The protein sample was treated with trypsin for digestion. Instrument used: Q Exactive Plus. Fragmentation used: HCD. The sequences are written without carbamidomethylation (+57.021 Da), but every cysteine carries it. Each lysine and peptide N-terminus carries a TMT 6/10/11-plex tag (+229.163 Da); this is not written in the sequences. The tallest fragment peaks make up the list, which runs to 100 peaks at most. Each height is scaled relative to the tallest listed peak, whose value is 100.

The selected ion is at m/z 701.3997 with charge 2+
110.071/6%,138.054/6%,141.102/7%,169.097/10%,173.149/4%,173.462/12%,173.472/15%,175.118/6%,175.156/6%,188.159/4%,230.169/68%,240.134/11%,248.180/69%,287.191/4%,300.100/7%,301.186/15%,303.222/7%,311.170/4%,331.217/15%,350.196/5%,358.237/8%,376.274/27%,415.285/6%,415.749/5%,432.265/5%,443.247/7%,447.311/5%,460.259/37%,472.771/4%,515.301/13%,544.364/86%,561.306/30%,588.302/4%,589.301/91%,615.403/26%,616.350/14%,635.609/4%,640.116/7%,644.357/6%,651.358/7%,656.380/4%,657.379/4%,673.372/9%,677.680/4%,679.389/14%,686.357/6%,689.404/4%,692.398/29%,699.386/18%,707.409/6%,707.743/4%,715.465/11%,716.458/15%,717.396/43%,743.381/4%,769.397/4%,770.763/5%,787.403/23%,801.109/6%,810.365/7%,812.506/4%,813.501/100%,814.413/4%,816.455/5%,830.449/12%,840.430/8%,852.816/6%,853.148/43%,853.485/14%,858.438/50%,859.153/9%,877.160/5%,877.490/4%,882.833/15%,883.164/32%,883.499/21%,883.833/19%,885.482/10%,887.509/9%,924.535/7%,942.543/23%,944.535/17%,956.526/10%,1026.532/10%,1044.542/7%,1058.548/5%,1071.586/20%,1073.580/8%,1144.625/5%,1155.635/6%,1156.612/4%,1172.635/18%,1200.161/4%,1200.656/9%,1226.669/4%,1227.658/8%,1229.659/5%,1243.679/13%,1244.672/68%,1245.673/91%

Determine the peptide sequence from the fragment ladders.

The precursor appears at m/z 701.3997 with charge 2+; its neutral mass is 1400.785 Da.

The y series goes from the C-terminus, and its starting value is water plus a proton (19.018):
y1 376.274: +357.256 = K(+229.16)
y2 447.311: +71.037 = A
y3 544.364: +97.053 = P
y4 615.403: +71.039 = A
y6 813.501: +198.098 = a gap consistent with P + T
y7 942.543: +129.042 = E
y8 1071.586: +129.043 = E
From the end of the y ladder to the whole peptide (MH+): 330.21 = T with the terminal +229.16

b ladder, starting at 1.007 for a proton, read from the N-terminus:
b1 331.217: +330.210 = T with the terminal +229.16
b2 460.259: +129.042 = E
b3 589.301: +129.042 = E
b4 686.357: +97.056 = P
b5 787.403: +101.046 = T
b6 858.438: +71.035 = A
b8 1026.532: +168.094 = a gap consistent with A + P
Delta (MH+ - H2O - last b): 357.25 = K(+229.16)

The peptide TEEPTAPAK is the match, with a theoretical mass of 1400.792 Da.

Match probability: 99%
Interpreted peaks: {"y6": 813.501, "b3": 589.301, "y3": 544.364, "whole tag": 230.169, "b6": 858.438, "b2": 460.259, "a3": 561.306, "parent-H2O++": 692.398, "y1": 376.274, "y4": 615.403, "y7": 942.543, "b5": 787.403, "y8": 1071.586, "b1": 331.217, "a6": 830.449, "internal-APA": 240.134, "b8": 1026.532, "b6-H2O": 840.430, "a1": 303.222, "y7-H2O": 924.535, "b4": 686.357, "a2": 432.265, "y2": 447.311, "b5-H2O": 769.397}